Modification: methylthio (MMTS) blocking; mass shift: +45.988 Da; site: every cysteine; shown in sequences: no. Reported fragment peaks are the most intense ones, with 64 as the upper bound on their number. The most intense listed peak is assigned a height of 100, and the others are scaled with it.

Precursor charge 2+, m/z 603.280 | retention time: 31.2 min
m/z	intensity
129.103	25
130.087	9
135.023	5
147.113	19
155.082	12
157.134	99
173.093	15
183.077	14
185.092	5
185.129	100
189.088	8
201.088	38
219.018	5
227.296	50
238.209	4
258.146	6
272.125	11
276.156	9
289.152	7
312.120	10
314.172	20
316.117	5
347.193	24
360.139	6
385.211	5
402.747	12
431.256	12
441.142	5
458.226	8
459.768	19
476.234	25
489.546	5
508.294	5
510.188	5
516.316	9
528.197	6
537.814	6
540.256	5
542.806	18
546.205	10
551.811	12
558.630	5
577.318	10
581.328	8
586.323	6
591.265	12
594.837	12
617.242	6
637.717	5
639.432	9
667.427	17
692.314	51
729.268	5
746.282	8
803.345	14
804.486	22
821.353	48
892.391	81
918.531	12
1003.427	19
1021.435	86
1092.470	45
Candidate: LAEAETDEAEK
How sure: high
Mods: none | Molecular formula: C49H80N12O23 | Intensity explained: 68% | Bond coverage: 10 of 10 | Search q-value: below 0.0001
Matched peaks: y1-H2O (129.103), y1-NH3 (130.087), y1 (147.113), a2 (157.134), int AE-CO (173.093), int AE-H2O (183.077), b2 (185.129), int AE (201.088), y2-H2O (258.146), int AEA (272.125), y2 (276.156), b3 (314.172), int DEA (316.117), y3 (347.193), b4 (385.211), y4-H2O (458.226), y4 (476.234), y5 (591.265), y6 (692.314), y7-H2O (803.345), y7 (821.353), y8 (892.391), y9-H2O (1003.427), y9 (1021.435), y10 (1092.470)

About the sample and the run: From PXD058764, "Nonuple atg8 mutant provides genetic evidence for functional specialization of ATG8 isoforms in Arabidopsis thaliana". The sample was sourced from Arabidopsis thaliana. Recorded for this sample: strain: Col-0; material: seedlings, 7-day-old; extract: streptavidin pull-down of biotinylated proteins, on-bead trypsin digest. Digestion was done with trypsin. Mass spectrometer: Orbitrap Exploris 480. Fragmentation method: HCD.